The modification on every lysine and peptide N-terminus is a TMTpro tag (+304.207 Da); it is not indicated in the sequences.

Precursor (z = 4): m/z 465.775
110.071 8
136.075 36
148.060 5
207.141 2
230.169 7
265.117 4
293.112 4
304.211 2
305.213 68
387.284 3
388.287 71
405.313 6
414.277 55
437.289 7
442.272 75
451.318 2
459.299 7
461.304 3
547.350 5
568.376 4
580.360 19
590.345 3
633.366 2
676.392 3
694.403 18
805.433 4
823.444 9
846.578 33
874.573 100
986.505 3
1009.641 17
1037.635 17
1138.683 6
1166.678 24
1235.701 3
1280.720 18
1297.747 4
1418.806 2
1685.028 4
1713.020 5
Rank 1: HKYENKE (99%)
Modifications: only the fixed ones
Chemical formula: C65[13C]21H137N15[15N]6O23
Calculated mass: 1859.0723 Da
Backbone bonds with an ion: 6 of 6
Neutral mass: 1859.071 Da
Stretches of unproven order: none
What each peak is: imm H at 110.07, imm Y at 136.08, y1 at 148.06, internal-YE-CO at 265.12, internal-YE at 293.11, intact tag at 305.21, a1 at 414.28, b1 at 442.27, internal-NK at 547.35, y2 at 580.36, y3-H2O at 676.39, y3 at 694.40, y4-H2O at 805.43, y4 at 823.44, a2 at 846.58, b2 at 874.57, y5 at 986.51, a3 at 1009.64, b3 at 1037.64, a4 at 1138.68, b4 at 1166.68, b5 at 1280.72, y6 at 1418.81, a6 at 1685.03, b6 at 1713.02

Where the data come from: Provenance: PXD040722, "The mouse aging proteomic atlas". Biological source: Mus musculus. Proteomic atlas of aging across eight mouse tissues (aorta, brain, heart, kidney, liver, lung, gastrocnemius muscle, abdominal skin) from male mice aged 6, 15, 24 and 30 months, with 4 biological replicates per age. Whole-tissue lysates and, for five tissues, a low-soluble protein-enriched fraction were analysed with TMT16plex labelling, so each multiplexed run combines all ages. Recorded for this sample: strain: C57BL/6J; genotype: wild type; mixed in run: ages 6, 15, 24 and 30 months. The digest was prepared with trypsin. Instrument = Orbitrap Fusion Lumos.